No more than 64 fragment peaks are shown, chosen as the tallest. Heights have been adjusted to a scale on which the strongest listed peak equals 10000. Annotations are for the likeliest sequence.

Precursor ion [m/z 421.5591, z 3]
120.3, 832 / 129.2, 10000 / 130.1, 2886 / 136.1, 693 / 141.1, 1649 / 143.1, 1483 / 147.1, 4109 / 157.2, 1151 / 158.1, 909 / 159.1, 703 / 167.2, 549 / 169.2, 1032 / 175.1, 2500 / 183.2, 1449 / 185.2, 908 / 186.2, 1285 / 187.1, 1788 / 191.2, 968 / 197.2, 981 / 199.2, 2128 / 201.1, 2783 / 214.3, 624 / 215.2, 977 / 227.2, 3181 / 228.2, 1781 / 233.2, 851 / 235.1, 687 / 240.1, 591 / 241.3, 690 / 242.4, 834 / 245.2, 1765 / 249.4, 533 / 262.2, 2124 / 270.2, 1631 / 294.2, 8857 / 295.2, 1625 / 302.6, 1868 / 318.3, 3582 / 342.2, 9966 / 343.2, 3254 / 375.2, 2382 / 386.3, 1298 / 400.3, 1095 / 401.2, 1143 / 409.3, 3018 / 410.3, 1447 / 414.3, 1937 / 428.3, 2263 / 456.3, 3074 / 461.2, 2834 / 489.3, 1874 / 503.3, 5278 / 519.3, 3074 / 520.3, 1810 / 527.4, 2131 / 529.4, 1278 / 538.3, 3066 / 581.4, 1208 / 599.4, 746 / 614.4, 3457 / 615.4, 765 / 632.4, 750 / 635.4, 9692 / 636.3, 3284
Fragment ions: {"147.1": "y1", "294.2": "y2", "409.3": "y3", "538.3": "y4", "635.4": "y5", "318.3": "y5^2", "143.1": "b3^2", "414.3": "b4", "527.4": "b5", "129.2": "y1-H2O", "636.3": "y5 isotope"}
Ranked matches:
1. VKGEITPEDFK, probability 99%
Modifications: none
Mass error: +0.0 ppm
Matched intensity: 35%
Backbone bonds with an ion: 8 of 10
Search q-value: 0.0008

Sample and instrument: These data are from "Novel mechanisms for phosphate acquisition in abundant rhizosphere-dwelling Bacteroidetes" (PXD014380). Taxonomy: Flavobacterium sp. 316. Proteins were digested with trypsin. MS/MS acquired on Orbitrap Fusion ETD. Fragment tolerance: 0.5 m/z.